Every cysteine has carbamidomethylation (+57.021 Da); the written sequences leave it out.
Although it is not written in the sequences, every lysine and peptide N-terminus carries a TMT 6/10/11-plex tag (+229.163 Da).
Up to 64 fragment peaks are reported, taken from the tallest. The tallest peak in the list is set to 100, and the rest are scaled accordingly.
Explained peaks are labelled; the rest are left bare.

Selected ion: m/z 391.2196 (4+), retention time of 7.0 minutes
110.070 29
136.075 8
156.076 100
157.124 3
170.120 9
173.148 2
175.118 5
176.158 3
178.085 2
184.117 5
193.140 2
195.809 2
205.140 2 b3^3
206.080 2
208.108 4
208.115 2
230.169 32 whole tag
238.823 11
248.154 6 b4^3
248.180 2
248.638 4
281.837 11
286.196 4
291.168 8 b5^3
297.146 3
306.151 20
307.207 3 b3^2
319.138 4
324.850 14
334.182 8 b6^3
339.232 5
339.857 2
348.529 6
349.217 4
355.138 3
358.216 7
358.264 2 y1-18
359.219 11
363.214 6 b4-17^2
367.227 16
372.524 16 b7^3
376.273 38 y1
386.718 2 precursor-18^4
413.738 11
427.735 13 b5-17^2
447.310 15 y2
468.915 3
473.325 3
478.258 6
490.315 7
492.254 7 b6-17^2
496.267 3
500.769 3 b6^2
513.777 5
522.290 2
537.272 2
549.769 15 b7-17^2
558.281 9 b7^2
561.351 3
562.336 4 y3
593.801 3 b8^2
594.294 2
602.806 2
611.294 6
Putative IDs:
1. ARREEEDAK (0.95)
Elemental formula: C59[13C]8H114N18[15N]2O22
Explained intensity: 35%
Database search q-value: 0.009

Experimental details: The protease here was trypsin. Fragmented by HCD.